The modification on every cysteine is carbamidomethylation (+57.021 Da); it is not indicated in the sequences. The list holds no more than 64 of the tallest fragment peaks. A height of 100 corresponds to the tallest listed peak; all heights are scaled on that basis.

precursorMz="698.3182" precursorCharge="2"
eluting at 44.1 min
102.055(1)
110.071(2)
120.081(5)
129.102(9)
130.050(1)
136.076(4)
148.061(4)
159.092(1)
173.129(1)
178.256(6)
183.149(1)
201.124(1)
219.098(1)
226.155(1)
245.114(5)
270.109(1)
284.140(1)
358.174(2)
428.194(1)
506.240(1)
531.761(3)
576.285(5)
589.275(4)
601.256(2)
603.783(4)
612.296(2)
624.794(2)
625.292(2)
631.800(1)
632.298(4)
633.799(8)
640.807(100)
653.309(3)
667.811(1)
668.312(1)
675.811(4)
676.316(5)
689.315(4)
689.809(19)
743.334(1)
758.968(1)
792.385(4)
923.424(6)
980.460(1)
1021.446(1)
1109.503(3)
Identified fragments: 640.807 = y10(2+), 689.809 = precursor-NH3(2+), 923.424 = y7-NH3, 120.081 = F immonium, 589.275 = b9(2+), 603.783 = y9-NH3(2+), 632.298 = y10-NH3(2+), 792.385 = y6-NH3, 148.061 = y1, 689.315 = precursor-H2O(2+), 653.309 = y5, 1109.503 = y8-NH3, 612.296 = y9(2+), 625.292 = b10(2+) 13C, 358.174 = y3-NH3, 624.794 = b10(2+), 219.098 = y2, 159.092 = W immonium, 284.140 = int PW, 631.800 = y10-H2O(2+), 1021.446 = b8, 102.055 = E immonium, 130.050 = y1-H2O, 270.109 = b3, 506.240 = y4, 743.334 = b6
Peptide: N[+0.9840]GPWMRFMRAE, 99%
Modifications: deamidation on N1 | Calculated mass: 1394.6224 Da | Precursor error: -0.4 ppm | Cleavages seen: 8 of 10 | From protein: Acyl-CoA dehydrogenase family member 10 (ACAD10, Q6JQN1) | Position in protein: 85-95 | Species: Homo sapiens | Neutral mass: 1394.622 Da | Order taken from the database: W4-R6

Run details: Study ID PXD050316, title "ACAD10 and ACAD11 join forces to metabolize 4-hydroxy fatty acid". The sample was prepared from Homo sapiens. HA/SBP-tagged ACAD10 affinity-purified from HepG2 lysate with anti-HA or streptavidin beads; S-Trap digestion with trypsin/LysC; nano-LC reversed-phase C18 gradient; Orbitrap Fusion Lumos DDA with HCD, Orbitrap MS1/MS2; Proteome Discoverer Sequest search. Experimental condition: material: cell lysate affinity pull-down; extract: anti-HA pull-down. Setup: Orbitrap Fusion Lumos, HCD.